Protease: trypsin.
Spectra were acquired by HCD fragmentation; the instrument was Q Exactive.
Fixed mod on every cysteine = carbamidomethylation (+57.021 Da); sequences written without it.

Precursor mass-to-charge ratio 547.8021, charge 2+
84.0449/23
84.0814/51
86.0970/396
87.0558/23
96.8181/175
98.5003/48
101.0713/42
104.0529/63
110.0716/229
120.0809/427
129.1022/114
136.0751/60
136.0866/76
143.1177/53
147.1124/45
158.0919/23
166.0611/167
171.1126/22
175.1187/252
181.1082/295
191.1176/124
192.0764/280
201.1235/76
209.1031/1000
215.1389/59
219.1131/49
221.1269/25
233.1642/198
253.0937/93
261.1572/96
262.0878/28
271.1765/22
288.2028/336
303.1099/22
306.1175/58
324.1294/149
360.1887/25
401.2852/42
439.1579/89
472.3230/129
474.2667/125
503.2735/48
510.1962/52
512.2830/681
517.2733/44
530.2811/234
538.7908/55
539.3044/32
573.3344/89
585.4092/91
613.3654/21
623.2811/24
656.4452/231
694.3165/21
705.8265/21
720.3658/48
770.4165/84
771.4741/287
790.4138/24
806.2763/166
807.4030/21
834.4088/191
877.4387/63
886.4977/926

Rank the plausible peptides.
AHDDALAILR, probability 99%

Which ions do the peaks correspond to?
175.12 -> y1, 288.20 -> y2, 401.29 -> y3, 472.32 -> y4, 585.41 -> y5, 656.45 -> y6, 771.47 -> y7, 886.50 -> y8, 512.28 -> y9^2, 209.10 -> b2, 324.13 -> b3, 439.16 -> b4, 510.20 -> b5, 623.28 -> b6, 694.32 -> b7, 807.40 -> b8, 158.09 -> y1-NH3, 271.18 -> y2-NH3, 503.27 -> y9-H2O^2, 306.12 -> b3-H2O, 181.11 -> a2, 538.79 -> precursor-H2O^2, 253.09 -> HD internal, 86.10 -> imm L/I, 110.07 -> imm H

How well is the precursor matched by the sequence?
Theoretical m/z 547.8013; mass error +1.5 ppm.